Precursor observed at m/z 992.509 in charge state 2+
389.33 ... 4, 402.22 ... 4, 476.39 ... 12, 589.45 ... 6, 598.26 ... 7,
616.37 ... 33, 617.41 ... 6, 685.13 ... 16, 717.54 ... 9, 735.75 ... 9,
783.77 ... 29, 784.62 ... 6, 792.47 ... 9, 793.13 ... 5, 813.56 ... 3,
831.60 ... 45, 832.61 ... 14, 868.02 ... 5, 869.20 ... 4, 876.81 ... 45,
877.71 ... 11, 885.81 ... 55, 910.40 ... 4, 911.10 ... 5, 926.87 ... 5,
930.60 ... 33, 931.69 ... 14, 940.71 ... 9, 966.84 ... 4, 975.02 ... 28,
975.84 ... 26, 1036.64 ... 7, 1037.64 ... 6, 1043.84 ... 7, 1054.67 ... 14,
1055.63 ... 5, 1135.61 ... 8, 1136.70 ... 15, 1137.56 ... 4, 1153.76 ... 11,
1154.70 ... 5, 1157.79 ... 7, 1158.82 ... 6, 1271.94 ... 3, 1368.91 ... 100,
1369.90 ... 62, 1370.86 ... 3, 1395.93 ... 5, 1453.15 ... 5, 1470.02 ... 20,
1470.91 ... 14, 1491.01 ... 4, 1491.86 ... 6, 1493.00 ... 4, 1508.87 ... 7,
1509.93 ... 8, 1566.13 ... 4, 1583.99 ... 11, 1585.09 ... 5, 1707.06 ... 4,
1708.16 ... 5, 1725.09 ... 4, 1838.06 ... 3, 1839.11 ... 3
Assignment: DVWNTPNNIVNQLSELK (confident)
Mods: none
Chemical formula: C87H138N24O29
Theoretical neutral mass: 1983.0062 Da
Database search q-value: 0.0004
From protein: D-alanyl carrier protein (dltC, P39579)
Protein positions: 62-78
Order taken from the database: D1-V2
What each peak is: y12 = 1368.91, y12 13C = 1369.90, y15(2+) = 885.81, y7 = 831.60, y15-18(2+) = 876.81, y8 = 930.60, b5 = 616.37, y14-18(2+) = 783.77, y13 = 1470.02, y12(2+) = 685.13, b10-17 = 1136.70, y7 13C = 832.61, y8 13C = 931.69, b9 = 1054.67, y13 13C = 1470.91, y4 = 476.39, b10 = 1153.76, y14 = 1583.99, y6 = 717.54, y14(2+) = 792.47, y13(2+) = 735.75, b10-18 = 1135.61, b13 13C = 1509.93, y10 = 1157.79, b13 = 1508.87, b5-18 = 598.26, y9 = 1043.84, b9-18 = 1036.64, y5 = 589.45, b5 13C = 617.41, y10 13C = 1158.82, b13-17 = 1491.86, y14 13C = 1585.09, b9 13C = 1055.63, b10 13C = 1154.70, b12 = 1395.93, b10-17 13C = 1137.56, y3 = 389.33, b15-18 = 1707.06, b13-17 13C = 1493.00, b15 = 1725.09, b13-18 = 1491.01, y7-18 = 813.56, b16 = 1838.06, y11 = 1271.94, b16 13C = 1839.11

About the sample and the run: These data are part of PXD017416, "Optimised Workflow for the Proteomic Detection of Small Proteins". The sample derives from Bacillus subtilis subsp. subtilis str. 168. The protease used was trypsin. The spectra were recorded with CID fragmentation. MS2 resolution: low (0.5 m/z tolerance).